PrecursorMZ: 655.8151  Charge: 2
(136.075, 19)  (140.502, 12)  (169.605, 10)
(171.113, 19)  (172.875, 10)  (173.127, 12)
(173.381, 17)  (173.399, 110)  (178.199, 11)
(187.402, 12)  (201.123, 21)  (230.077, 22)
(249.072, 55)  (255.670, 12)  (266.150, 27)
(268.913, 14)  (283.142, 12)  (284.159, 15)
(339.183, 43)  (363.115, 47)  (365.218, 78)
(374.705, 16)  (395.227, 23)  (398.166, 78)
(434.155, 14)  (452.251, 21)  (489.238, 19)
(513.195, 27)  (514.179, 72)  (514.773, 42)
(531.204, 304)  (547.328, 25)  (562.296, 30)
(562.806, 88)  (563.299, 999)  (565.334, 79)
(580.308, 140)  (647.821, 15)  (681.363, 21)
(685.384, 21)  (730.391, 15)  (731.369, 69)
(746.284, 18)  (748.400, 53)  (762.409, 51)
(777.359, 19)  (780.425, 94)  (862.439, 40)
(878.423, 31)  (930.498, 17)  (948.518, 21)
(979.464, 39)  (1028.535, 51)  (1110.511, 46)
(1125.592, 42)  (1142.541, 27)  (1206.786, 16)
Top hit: VTPPAVSQPANDD
How sure: 99%
Could also be: n/a
Molecular formula: C55H87N15O22
Theoretical neutral mass: 1309.6150 Da
Bonds covered: 7 of 12
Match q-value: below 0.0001
Protein match: Cell division protein FtsZ (ftsZ, A0A0D8FTN2)
Protein positions: 324-336
Organism: Ferrimicrobium acidiphilum
Cleavage: one end was not made by the enzyme
Order taken from the database: V1-T2, A5-V6, S7-Q8
Peak assignments: y5 (531.204), int PPAVSQ (580.308), b8 (780.425), b6 (565.334), int PPAV (365.218), int PAND (398.166), y5-NH3 (514.179), y2 (249.072), b8-H2O (762.409), y3 (363.115), y11 (1110.511), int PPA (266.150), y5-H2O (513.195), b6-H2O (547.328), b4 (395.227), int PPAVS (452.251), b10 (948.518), b2 (201.123), b10-H2O (930.498), y4 (434.155), a2 (173.127), int PAN (283.142)

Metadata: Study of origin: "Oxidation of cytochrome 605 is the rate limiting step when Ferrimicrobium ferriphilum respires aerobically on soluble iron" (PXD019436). The sample derives from Ferrimicrobium acidiphilum DSM 19497. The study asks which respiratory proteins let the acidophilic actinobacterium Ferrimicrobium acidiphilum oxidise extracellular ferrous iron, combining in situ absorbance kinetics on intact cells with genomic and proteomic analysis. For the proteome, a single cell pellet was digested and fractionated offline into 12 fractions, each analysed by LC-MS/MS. The proteins were cleaved with trypsin. The instrument was Orbitrap Fusion, and the fragmentation method was HCD.